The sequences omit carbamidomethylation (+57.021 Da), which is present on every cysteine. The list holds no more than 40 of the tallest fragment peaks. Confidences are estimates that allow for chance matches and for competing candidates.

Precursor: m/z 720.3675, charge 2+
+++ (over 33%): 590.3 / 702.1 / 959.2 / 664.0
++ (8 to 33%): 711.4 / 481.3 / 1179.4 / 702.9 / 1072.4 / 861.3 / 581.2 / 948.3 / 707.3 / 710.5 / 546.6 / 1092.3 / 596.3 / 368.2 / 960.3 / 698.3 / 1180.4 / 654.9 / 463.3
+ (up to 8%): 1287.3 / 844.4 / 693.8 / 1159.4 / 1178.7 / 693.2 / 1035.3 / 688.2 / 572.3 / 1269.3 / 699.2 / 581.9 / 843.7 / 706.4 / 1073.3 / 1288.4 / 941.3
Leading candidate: IFSGSSHQDLSQK(+6)
Reliability: 0.50
Could also be: LFSGSSHQDLSQK(+6) (0.50)
I/L variants: identical fragment masses.
Precursor neutral mass: 1438.720 Da
Ion assignments, taking the likeliest candidate: 368.2 (y(3)); 481.3 (y(4)); 546.6 (y(10)++); 581.2 (y(11)-H2O++); 590.3 (y(11)++); 596.3 (y(5)); 654.9 (y(12)-H2O++); 664.0 (y(12)++); 688.2 (a(7)); 698.3 (b(7)-H2O); 699.2 (b(7)-H2O isotope); 706.4 (y(6)-H2O); 707.3 (y(6)-NH3); 711.4 (prec-H2O++); 861.3 (y(7)); 941.3 (b(9)-H2O); 948.3 (y(8)); 959.2 (b(9)); 960.3 (b(9) isotope); 1035.3 (y(9)); 1072.4 (b(10)); 1073.3 (b(10) isotope); 1092.3 (y(10)); 1159.4 (b(11)); 1179.4 (y(11)); 1180.4 (y(11) isotope); 1269.3 (b(12)-H2O); 1287.3 (b(12)); 1288.4 (b(12) isotope)

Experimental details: Derived from Mus musculus. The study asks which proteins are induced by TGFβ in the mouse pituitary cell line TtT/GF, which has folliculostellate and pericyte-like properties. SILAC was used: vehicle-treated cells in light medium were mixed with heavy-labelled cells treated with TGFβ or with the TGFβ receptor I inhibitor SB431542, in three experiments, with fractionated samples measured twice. The proteins were cleaved with trypsin. Instrument used: LTQ Orbitrap. Fragment tolerance: 0.5 m/z.